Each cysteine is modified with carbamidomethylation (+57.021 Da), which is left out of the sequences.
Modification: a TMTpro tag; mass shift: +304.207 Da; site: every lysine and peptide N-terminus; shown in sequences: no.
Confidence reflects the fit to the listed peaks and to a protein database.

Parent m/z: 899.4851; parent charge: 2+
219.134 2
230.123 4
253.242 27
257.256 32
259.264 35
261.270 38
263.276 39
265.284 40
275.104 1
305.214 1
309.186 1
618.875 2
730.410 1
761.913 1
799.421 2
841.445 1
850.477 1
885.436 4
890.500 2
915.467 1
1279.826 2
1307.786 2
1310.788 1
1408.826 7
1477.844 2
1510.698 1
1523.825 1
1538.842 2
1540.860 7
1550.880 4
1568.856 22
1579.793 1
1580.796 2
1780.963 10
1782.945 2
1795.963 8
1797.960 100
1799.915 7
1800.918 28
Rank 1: LKEEQATCPN
Certainty: moderate, 65%
Also possible: none
Annotated peaks: 305.214: cleaved tag, 618.875: b5++, 1307.786: b6+, 1408.826: b7+, 1540.860: a8+, 1550.880: b8-H2O+, 1568.856: b8+, 1797.960: prec+

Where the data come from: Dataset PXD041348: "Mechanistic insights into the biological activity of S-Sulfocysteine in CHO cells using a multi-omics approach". The sample originates from Cricetulus griseus. Sample details: run type: fraction series; strain: CHO-K1 GS; material: cells; extract: tryptic peptides, high pH reversed-phase fraction; fraction: fraction 2. The protease here was trypsin. Data were collected on timsTOF Pro.